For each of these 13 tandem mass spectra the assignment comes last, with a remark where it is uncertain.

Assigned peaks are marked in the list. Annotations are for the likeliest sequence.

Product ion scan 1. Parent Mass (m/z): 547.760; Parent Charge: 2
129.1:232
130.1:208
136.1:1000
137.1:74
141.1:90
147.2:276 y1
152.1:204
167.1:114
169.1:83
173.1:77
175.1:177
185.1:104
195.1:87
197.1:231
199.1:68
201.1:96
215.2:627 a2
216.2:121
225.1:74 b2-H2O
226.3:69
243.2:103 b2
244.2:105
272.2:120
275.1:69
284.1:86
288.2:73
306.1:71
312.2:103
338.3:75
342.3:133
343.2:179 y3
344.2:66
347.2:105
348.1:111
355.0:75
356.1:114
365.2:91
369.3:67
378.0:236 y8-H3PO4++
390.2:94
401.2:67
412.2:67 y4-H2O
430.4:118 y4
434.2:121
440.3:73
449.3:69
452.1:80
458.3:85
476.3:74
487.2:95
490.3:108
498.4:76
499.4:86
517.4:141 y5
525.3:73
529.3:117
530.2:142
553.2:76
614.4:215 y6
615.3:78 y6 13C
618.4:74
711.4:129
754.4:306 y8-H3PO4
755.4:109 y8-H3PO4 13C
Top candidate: EIAS(ph)PSSPVK
Certainty: 98%
PTMs: phosphorylation on S4
Molecular formula: C44H76N11O19P
Matched intensity: 29%
Neutral mass: 1093.505 Da

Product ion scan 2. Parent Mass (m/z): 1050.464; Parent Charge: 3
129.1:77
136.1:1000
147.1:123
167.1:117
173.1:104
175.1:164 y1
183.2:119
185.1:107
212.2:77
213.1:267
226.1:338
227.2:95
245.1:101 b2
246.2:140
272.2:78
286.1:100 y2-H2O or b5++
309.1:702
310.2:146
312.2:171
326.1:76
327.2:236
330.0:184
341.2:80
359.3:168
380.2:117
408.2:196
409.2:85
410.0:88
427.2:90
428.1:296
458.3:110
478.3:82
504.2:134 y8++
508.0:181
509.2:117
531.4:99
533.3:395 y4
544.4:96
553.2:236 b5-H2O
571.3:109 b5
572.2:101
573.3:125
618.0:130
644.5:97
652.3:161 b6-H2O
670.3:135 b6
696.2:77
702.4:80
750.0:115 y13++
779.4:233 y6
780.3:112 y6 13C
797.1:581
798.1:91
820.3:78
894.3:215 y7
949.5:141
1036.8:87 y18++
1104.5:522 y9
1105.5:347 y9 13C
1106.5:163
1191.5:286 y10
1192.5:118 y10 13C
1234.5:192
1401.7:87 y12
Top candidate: DEPQTVPDVPSFGDS(ph)PPLSPIDMDTQER
Certainty: 70%
Next best: DEPQTVPDVPS(ph)FGDSPPLSPIDMDTQER 25%
Neutral mass: 3148.370 Da

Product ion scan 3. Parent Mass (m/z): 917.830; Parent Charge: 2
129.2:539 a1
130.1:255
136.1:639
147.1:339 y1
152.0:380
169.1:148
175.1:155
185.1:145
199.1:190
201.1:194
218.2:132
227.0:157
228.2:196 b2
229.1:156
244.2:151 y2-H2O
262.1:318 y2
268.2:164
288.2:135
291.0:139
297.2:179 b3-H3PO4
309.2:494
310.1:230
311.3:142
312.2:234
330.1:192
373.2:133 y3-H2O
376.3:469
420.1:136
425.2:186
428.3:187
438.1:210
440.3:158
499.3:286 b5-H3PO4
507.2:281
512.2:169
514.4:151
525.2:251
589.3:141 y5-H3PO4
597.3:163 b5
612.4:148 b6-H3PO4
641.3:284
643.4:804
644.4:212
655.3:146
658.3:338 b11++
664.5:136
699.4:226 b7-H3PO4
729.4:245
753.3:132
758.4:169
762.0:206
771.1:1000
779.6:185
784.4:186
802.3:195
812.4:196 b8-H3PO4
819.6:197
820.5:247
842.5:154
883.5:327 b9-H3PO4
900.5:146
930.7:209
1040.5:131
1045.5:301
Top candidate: RAS(ph)SDLSIAS(ph)S(ph)EEDK
Certainty: 65%
Next best: RASS(ph)DLSIAS(ph)S(ph)EEDK 25%
Neutral mass: 1833.645 Da

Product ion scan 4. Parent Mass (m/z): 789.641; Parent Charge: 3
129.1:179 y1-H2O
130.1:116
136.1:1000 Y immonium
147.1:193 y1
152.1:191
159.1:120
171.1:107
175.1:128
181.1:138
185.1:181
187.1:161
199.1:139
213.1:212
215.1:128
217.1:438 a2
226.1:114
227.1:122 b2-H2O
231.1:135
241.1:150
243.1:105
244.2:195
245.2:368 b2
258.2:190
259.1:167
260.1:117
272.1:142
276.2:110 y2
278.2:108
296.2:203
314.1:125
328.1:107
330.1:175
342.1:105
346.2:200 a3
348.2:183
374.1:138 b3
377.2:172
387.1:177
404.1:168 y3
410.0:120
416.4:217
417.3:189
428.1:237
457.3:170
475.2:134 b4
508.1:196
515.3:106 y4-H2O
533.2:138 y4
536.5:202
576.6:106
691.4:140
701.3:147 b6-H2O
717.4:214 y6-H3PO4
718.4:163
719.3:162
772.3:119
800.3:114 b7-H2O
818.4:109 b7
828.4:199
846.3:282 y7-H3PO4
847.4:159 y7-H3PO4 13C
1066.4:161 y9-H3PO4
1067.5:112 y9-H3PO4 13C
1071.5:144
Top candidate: DEETEDVLASNGYES(ph)DEQEK
Certainty: 90%
Next best: DEETEDVLAS(ph)NGYESDEQEK 5%
PTMs: phosphorylation on S15
Molecular formula: C92H140N23O48P
Matched intensity: 41%
Neutral mass: 2365.901 Da

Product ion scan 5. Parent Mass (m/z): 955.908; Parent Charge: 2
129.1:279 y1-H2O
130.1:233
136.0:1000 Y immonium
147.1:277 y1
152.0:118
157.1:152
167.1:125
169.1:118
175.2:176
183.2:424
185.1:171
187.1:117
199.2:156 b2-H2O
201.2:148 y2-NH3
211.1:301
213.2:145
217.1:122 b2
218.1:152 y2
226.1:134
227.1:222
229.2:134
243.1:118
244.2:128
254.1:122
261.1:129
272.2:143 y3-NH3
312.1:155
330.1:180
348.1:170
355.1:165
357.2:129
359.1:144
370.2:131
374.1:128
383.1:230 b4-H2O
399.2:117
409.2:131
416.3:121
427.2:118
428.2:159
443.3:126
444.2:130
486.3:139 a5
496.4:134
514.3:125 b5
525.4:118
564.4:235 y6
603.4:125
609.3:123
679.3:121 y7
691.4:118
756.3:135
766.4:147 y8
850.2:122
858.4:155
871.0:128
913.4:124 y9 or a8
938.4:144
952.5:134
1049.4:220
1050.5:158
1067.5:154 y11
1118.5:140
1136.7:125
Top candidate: ESSPLYS(ph)PGFSDSTSAAK
Certainty: 95%
PTMs: phosphorylation on S7
Molecular formula: C79H120N19O34P
Matched intensity: 33%
Neutral mass: 1909.801 Da

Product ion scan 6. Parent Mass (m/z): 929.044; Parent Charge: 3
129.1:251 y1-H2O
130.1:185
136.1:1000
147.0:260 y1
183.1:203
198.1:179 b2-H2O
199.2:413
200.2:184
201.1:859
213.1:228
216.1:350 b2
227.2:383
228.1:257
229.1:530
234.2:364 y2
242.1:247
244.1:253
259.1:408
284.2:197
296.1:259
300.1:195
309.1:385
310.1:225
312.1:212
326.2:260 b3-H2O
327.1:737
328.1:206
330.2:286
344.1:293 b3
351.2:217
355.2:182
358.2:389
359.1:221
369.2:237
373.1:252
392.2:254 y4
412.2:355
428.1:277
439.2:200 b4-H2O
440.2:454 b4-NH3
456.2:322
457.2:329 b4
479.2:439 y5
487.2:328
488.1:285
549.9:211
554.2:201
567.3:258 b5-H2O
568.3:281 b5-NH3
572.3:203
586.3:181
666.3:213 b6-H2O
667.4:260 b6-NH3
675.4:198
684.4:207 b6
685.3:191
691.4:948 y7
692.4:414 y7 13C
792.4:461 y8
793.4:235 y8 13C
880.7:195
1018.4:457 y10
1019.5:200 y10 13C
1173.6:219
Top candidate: QSQIQVFEDGADTT(ph)S(ph)PETPDSSASK
Certainty: 45%
Next best: QSQIQVFEDGADT(ph)TS(ph)PETPDSSASK 45%; QSQIQVFEDGADT(ph)T(ph)SPETPDSSASK 5%
Neutral mass: 2784.110 Da

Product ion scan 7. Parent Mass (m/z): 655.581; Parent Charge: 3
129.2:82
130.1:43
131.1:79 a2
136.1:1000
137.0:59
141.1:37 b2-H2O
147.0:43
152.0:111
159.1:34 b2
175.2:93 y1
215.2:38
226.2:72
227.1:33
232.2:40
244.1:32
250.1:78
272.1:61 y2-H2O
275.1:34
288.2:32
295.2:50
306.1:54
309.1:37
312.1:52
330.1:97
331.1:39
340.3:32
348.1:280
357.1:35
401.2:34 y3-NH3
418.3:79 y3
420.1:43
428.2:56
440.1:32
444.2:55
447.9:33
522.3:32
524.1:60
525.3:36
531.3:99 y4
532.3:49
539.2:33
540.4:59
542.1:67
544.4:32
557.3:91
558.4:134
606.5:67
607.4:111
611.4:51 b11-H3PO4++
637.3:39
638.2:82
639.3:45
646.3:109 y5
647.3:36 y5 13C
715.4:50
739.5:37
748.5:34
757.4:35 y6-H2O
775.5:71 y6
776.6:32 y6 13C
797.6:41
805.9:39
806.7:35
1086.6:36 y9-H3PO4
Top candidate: GTDDS(ph)PKNS(ph)QEDLQDR
Certainty: 95%
PTMs: phosphorylation on S5 and phosphorylation on S9
Molecular formula: C70H115N23O39P2
Matched intensity: 19%
Neutral mass: 1963.721 Da

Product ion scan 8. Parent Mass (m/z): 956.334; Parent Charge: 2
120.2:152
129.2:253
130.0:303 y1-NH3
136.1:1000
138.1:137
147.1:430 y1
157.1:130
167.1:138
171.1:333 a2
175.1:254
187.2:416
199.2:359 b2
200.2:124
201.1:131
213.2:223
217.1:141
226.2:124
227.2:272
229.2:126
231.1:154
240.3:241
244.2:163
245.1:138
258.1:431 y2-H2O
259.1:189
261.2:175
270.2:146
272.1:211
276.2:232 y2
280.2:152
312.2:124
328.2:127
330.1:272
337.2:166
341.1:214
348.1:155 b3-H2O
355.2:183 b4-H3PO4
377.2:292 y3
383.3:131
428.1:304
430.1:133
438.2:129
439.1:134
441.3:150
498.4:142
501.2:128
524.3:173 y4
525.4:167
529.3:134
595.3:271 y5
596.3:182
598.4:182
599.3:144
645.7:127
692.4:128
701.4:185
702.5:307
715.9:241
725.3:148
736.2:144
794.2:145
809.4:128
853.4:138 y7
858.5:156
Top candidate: VVS(ph)ST(ph)S(ph)EEEEAFTEK
Certainty: 35%
Next best: VVSS(ph)T(ph)S(ph)EEEEAFTEK 30%; VVS(ph)S(ph)TS(ph)EEEEAFTEK 20%; VVS(ph)S(ph)T(ph)SEEEEAFTEK 15%
Neutral mass: 1910.653 Da

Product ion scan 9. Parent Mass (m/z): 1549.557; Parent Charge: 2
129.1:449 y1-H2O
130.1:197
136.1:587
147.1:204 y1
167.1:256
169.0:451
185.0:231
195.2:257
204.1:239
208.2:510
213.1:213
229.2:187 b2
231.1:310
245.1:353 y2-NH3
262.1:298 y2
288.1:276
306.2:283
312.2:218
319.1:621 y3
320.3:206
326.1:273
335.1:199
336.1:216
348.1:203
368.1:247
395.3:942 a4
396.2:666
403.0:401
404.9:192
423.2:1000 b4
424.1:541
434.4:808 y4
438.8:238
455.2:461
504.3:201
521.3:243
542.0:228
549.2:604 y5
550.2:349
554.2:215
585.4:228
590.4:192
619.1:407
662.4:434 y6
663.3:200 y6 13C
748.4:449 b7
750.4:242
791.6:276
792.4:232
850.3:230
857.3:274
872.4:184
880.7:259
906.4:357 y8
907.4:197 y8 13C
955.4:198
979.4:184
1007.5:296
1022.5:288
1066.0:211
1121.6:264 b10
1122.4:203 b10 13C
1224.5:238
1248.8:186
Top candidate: DLGHPVEEEDES(ph)GDQEDDDDEIDDGDK isolated at M+1
Certainty: 98%
PTMs: phosphorylation on S12
Molecular formula: C118H174N31O65P
Matched intensity: 36%
Neutral mass: 3097.099 Da (M+1 peak)

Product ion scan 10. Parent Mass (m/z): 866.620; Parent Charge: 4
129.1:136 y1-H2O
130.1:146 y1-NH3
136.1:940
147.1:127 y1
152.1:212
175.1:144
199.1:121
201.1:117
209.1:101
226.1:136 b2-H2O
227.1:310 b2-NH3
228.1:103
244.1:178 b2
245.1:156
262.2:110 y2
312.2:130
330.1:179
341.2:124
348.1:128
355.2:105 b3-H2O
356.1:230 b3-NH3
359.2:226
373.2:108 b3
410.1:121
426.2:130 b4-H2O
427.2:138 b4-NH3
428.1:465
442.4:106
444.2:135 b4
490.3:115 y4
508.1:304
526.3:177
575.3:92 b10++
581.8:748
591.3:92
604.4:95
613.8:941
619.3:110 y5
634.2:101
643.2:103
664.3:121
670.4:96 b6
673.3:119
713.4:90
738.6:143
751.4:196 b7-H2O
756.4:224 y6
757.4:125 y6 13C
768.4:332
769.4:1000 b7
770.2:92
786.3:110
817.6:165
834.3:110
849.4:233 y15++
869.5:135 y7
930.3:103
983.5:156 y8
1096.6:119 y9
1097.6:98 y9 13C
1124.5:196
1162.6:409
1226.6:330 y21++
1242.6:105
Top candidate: QDEAPEVDKHS(ph)GS(ph)PENLGESTLNIHEDLDK
Certainty: 70%
Next best: QDEAPEVDKHSGS(ph)PENLGES(ph)TLNIHEDLDK 10%; QDEAPEVDKHSGS(ph)PENLGEST(ph)LNIHEDLDK 10%
Neutral mass: 3462.451 Da

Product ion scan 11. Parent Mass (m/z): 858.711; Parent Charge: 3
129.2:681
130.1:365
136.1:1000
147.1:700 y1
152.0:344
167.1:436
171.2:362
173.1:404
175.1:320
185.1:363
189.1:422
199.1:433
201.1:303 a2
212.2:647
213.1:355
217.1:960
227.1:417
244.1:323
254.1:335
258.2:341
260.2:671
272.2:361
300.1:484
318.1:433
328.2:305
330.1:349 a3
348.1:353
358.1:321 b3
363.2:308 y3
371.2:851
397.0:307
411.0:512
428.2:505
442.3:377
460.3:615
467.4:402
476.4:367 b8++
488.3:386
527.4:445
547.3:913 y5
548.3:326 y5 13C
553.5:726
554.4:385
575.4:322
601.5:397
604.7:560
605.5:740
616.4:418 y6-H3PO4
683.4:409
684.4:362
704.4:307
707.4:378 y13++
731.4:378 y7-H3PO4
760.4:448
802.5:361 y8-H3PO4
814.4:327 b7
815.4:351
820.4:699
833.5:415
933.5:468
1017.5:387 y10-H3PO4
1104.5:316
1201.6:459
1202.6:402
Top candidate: MPETNQLHLPNPSSQADS(ph)PSSEK
Certainty: 90%
PTMs: phosphorylation on S18
Molecular formula: C103H165N30O43PS
Matched intensity: 20%
Neutral mass: 2573.111 Da

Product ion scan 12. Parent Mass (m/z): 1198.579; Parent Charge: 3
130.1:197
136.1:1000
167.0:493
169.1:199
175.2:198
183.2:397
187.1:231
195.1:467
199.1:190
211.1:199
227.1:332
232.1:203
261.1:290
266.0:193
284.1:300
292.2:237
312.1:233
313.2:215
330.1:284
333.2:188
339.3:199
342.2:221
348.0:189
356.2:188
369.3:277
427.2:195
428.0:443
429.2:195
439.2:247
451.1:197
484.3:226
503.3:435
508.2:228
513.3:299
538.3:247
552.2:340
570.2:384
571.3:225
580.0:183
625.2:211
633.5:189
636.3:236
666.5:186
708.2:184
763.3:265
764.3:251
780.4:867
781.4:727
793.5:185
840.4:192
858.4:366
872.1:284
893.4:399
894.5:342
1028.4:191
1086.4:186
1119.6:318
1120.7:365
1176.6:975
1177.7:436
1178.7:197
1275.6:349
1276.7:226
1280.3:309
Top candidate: no reliable match
Neutral mass: 3592.715 Da

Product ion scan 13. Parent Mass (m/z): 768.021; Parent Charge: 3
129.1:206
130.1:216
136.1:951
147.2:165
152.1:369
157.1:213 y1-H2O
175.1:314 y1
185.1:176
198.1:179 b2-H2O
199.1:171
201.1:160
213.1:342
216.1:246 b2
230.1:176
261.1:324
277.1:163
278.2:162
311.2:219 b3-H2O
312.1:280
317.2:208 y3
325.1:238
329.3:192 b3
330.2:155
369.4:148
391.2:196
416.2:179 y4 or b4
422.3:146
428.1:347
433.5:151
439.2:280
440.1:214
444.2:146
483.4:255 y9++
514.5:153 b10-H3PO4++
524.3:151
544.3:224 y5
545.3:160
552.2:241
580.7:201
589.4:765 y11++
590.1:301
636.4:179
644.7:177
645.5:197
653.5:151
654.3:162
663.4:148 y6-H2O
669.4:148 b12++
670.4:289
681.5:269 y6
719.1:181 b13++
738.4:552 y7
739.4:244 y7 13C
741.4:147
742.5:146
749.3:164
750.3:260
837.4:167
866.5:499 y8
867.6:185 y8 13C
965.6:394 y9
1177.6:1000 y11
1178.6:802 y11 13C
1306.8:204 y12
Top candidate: QSLSS(ph)ADNLEPDVQGHQVAAR
Certainty: 60%
Next best: QSLS(ph)SADNLEPDVQGHQVAAR 35%
Neutral mass: 2301.041 Da

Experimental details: Derived from Mus musculus. Instrument for these spectra: Orbitrap Fusion Lumos. Fragment masses are of low resolution, good to about 0.5 m/z.